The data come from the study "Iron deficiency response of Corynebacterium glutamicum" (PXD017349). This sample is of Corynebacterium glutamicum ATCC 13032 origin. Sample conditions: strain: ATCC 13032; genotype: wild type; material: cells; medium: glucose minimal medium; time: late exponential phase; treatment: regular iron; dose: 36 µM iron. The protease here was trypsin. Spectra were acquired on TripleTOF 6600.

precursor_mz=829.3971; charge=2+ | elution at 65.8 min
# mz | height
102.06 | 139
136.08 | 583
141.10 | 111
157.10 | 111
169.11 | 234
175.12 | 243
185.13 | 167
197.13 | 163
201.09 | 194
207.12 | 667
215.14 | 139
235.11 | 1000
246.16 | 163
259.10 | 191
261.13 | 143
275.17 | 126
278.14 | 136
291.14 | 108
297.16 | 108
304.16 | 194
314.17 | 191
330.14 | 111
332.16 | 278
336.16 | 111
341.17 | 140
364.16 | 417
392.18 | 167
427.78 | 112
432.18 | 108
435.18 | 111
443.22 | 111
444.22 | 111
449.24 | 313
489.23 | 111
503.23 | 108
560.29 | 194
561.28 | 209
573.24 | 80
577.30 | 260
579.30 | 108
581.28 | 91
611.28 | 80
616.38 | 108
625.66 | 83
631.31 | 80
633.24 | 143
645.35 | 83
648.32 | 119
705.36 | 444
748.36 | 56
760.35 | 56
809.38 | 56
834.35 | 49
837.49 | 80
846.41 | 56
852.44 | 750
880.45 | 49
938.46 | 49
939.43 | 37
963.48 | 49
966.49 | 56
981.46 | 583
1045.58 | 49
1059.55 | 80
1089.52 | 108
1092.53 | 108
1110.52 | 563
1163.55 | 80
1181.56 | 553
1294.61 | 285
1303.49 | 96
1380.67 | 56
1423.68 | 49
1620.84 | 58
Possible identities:
1. YAELAEEFGAPAYAR [99%]
Modifications: none; Chemical formula: C76H108N18O24; Calculated monoisotopic mass: 1656.7784 Da; Intensity explained: 51%; Bonds covered: 10 of 14; Order taken from the database: Y1-A2, G9-A10, P11-Y13
Fragment annotation:
  235.11 b2
  852.44 y8
  207.12 a2
  981.46 y9
  1110.52 y10
  1181.56 y11
  705.36 y7
  364.16 b3
  332.16 int(PAY)
  577.30 y5
  175.12 y1
  201.09 int(AE)
  560.29 y5-NH3
  246.16 y2
  102.06 immonium E
  336.16 a3
  297.16 int(GAPA)
  1092.53 y10-H2O
  1163.55 y11-H2O
  963.48 y9-H2O
  1423.68 y13